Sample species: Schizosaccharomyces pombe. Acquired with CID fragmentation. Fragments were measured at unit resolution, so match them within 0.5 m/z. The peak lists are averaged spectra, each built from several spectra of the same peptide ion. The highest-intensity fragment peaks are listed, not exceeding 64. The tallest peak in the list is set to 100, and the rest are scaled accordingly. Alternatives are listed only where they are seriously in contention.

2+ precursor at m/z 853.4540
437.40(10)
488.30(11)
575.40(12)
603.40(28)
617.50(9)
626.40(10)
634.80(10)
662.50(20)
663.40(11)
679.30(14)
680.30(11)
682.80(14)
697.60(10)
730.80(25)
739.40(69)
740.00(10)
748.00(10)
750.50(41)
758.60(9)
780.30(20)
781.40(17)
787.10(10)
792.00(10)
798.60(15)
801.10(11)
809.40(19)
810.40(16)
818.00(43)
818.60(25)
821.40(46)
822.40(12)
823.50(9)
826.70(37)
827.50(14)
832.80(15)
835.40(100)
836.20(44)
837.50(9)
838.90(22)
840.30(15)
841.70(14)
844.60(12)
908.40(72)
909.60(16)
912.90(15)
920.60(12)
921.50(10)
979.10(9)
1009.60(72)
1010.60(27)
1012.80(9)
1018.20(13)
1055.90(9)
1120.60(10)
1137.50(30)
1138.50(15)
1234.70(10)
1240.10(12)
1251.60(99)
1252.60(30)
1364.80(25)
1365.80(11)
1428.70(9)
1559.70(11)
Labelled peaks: 488.30 = y4 | 603.40 = y5 | 750.50 = y6 | 821.40 = y7 | 908.40 = y8 | 1009.60 = y9 | 1137.50 = y10 | 1251.60 = y11 | 626.40 = y11^2 | 1364.80 = y12 | 739.40 = y13^2 | 697.60 = b6 | 798.60 = b7 | 1120.60 = y10-17 | 1234.70 = y11-17 | 437.40 = b4-18 | 679.30 = b6-18 | 1428.70 = b13-18 | 844.60 = precursor-18^2 | 822.40 = y7 iso1 | 909.60 = y8 iso1 | 1010.60 = y9 iso1 | 1138.50 = y10 iso1 | 1252.60 = y11 iso1 | 1365.80 = y12 iso1
Best hit: EVLLNQTSAFDEVLK
ID confidence: 99%
Modifications: none
Monoisotopic mass: 1704.8934 Da
Share of listed intensity explained: 51%
Protein match: GTPase-activating protein gyp7 (gyp7, Q9UUH7)
Residues: 652-666
Taxon: Schizosaccharomyces pombe